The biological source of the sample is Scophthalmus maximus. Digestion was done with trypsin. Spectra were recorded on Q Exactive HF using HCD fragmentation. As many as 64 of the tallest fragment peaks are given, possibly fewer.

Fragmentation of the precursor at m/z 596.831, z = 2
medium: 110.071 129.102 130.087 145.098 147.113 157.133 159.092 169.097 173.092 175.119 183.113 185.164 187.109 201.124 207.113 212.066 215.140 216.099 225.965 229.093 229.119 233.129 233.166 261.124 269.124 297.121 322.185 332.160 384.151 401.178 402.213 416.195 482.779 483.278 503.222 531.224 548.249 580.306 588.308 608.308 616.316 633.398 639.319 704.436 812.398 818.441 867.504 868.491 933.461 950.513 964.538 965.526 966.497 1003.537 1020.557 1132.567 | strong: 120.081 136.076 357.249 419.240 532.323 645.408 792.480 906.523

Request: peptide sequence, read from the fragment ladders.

The uncharged mass of the precursor at m/z 596.831 (2+) is 1191.647 Da.

y series read C-terminus first; origin at water plus a proton (19.018):
y1 175.119: +156.101 = R
y2 322.185: +147.066 = F
y3 419.240: +97.055 = P
y4 532.323: +113.083 = L/I
y5 645.408: +113.085 = L/I
y6 792.480: +147.072 = F
y7 906.523: +114.043 = N
y8 1020.557: +114.034 = N
Mass difference, last y ion to MH+: 172.10 = possibly A + T

b series | from N-terminus | start H+ (1.007):
b2 173.092: +172.085 = possibly A + T
b4 401.178: +228.086 = possibly M + P, or N + N
b5 548.249: +147.071 = F

These singly charged ions give only part of the sequence: <172.085>NNFLLPFR. Mass does not tell L from I, so L stands for either.

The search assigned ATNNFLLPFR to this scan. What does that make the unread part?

AT accounts for the 172.085 gap (calc. 172.085).
The whole peptide comes to 1191.640 Da, against 1191.647 measured.

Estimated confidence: 90%
What each peak is: 175.12: y1, 322.19: y2, 419.24: y3, 532.32: y4, 645.41: y5, 792.48: y6, 906.52: y7, 1020.56: y8, 173.09: b2, 401.18: b4, 548.25: b5, 402.21: y3-NH3, 1003.54: y8-NH3, 269.12: b3-H2O, 384.15: b4-NH3, 531.22: b5-NH3, 145.10: a2, 588.31: prec-NH3 2+, 216.10: internal TN, 229.09: internal NN, 120.08: immonium F